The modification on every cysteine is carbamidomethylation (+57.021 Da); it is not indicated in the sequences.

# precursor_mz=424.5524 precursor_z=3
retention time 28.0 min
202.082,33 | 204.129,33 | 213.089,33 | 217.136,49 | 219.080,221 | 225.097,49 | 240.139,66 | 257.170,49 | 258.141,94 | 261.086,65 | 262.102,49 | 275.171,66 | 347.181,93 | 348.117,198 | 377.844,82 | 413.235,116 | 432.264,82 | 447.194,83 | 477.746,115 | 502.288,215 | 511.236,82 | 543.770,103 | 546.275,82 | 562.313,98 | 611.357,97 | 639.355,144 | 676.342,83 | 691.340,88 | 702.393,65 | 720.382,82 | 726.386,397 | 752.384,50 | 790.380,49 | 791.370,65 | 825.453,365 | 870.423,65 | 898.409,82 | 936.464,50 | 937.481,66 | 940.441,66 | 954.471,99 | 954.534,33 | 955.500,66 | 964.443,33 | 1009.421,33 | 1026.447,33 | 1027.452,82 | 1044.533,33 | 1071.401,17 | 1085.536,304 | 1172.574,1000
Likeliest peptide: VSMEVSHNIQK
Estimated probability: 50%
Lower-ranked matches: VSMEVSHNLQK, probability 50%
Neutral mass: 1270.635 Da
Explained peaks for the first candidate:
275.171: y2+
639.355: y5+
726.386: y6+
825.453: y7+
413.235: y7++
477.746: y8++
1085.536: y9+
1172.574: y10+
447.194: b4+
258.141: y2-NH3+
937.481: y8-NH3+
219.080: internal SM
225.097: internal SH

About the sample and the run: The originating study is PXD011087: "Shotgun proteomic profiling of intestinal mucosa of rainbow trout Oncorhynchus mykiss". Sample species: Oncorhynchus mykiss. Sample conditions: material: posterior intestinal mucosa; treatment: mock exposure (sterile tryptic soya broth); time: 3 days post exposure; extract: FASP tryptic digest. The proteins had been digested by trypsin. MS instrument: TripleTOF 5600.